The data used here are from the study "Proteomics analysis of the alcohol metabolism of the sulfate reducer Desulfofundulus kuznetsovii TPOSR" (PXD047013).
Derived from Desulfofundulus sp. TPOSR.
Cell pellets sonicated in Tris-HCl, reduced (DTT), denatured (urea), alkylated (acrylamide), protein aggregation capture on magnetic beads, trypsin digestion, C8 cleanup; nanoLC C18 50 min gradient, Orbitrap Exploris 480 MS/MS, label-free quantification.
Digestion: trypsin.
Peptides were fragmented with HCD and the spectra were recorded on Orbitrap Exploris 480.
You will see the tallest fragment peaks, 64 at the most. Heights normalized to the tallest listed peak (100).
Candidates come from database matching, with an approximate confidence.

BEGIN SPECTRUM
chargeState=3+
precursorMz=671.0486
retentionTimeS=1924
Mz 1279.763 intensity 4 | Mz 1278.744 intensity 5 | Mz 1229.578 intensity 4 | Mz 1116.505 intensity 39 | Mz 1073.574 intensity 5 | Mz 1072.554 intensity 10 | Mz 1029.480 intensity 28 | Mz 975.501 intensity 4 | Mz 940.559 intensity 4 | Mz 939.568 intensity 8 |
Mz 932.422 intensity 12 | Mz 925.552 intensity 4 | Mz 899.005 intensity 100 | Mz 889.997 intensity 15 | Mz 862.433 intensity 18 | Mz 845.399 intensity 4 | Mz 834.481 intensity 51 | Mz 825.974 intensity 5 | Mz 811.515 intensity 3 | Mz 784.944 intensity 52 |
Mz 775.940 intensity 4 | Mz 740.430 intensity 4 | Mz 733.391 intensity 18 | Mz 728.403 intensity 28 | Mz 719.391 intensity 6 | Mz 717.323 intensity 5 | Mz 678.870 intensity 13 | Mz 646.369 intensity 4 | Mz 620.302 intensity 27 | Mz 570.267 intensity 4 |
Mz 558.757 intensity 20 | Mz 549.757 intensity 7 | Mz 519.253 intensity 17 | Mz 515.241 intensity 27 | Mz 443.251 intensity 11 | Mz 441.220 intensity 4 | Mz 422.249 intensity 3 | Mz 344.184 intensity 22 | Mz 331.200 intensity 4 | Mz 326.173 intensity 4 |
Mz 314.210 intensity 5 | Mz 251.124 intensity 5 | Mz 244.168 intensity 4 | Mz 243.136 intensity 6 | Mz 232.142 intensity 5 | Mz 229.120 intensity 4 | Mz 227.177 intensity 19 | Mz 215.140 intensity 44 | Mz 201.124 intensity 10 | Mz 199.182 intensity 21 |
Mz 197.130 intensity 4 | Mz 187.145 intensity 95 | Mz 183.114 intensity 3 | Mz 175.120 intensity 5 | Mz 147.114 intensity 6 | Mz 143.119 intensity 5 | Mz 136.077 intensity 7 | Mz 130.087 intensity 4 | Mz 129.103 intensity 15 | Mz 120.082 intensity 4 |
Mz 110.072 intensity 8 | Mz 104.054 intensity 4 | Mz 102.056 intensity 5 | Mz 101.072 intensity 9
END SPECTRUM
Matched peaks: 175.120 -> y1 +R, 232.142 -> y2 +G, 519.253 -> y5 +GTE, 620.302 -> y6 +T, 733.391 -> y7 +L, 862.433 -> y8 +E, 975.501 -> y9 +L, 1072.554 -> y10 +P, 678.870 -> y12(2+) +RQ, 728.403 -> y13(2+) +V, 784.944 -> y14(2+) +L, 834.481 -> y15(2+) +V, 899.005 -> y16(2+) +E, 215.140 -> b2 +TL, 344.184 -> b3 +E, 443.251 -> b4 +V, 811.515 -> b7 +LVR, 939.568 -> b8 +Q, 1278.744 -> b11 +PLE, 825.974 -> b15(2+), 251.124 -> y5-H2O(2+), 845.399 -> y8-NH3, 719.391 -> y13-H2O(2+), 775.940 -> y14-H2O(2+), 889.997 -> y16-H2O(2+), 197.130 -> b2-H2O, 326.173 -> b3-H2O, 187.145 -> a2, 201.124 -> EV-CO internal, 229.120 -> EV internal, 243.136 -> LE internal, 101.072 -> imm(Q), 102.056 -> imm(E)
ID: TLEVLVRQPLELTGTEGR (0.99)
Formula: C87H151N25O29 | Explained intensity: 68% | Cleavages seen: 15 of 17 | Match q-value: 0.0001